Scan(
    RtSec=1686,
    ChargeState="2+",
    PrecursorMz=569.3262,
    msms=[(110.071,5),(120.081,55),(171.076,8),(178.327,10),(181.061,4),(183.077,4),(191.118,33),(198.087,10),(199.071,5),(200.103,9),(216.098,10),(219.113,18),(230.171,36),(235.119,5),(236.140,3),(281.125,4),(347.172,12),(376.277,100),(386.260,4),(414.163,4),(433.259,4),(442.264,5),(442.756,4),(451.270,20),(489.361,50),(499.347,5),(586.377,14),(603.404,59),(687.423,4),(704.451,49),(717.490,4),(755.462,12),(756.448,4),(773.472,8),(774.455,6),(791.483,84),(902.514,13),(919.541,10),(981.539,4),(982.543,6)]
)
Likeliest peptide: FAQSTNLK[+229.1629] (99%)
Modifications: a TMT 6/10/11-plex tag on K8
Precursor mass error: -1.2 ppm
Intensity explained: 85%
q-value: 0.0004
Measured neutral mass: 1136.638 Da
Order not fixed by the main ion series: F1-A2
Ions assigned: 120.08 Imm-F; 191.12 a2; 198.09 int QS-18; 200.10 int AQ; 216.10 int QS; 219.11 b2; 230.17 intact tag; 347.17 b3; 376.28 y1; 451.27 y6-18^2; 489.36 y2; 586.38 y3-17; 603.40 y3; 687.42 y4-17; 704.45 y4; 773.47 y5-18; 774.46 y5-17; 791.48 y5; 902.51 y6-17; 919.54 y6

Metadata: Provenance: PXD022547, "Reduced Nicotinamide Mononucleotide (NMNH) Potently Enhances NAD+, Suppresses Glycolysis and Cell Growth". The sample material stems from Homo sapiens. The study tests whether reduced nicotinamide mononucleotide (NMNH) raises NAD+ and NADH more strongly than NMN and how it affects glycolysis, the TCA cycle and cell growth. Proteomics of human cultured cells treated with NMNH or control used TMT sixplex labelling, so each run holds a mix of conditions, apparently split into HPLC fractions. Conditions of this sample: material: cultured cells. Cleaved with trypsin. The peptide ions were fragmented by HCD; the mass spectrometer was Orbitrap Fusion Lumos.